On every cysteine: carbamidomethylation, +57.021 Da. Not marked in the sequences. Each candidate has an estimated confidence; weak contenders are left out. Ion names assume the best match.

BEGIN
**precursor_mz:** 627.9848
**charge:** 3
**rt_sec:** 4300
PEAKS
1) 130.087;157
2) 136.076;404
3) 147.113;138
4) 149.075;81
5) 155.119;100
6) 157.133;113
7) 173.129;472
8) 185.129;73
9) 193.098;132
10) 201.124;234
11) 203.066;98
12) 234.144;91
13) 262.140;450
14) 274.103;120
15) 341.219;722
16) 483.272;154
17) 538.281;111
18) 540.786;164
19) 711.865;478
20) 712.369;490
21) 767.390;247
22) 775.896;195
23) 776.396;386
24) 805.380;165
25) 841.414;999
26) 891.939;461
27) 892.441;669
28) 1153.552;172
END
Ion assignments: 147.113 is y1 +K, 262.140 is y2 +D, 483.272 is y8 2+, 540.786 is y9 2+ +D, 711.865 is y12 2+ +NLN[Deamidated], 775.896 is y13 2+ +Q, 841.414 is y14 2+ +M, 891.939 is y15 2+ +T, 201.124 is b2 +VT, 130.087 is y1-NH3, 173.129 is a2, 157.133 is int LA-CO, 185.129 is int LA, 136.076 is Y immonium, 712.369 is y12 2+ isotope, 892.441 is y15 2+ isotope
Rank 1: VTMQNLN[Deamidated]DRLASYLDK
Posterior probability: 55%
Also possible: VTMQN[Deamidated]LNDRLASYLDK (40%)
Localization is not certain.
Measured neutral mass: 1880.933 Da

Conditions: Organism: Homo sapiens. Conditions of this sample: strain: U2OS; extract: His10-SUMO-2 conjugate purification (denaturing). The peptides result from digestion with trypsin. Peptides were fragmented with HCD.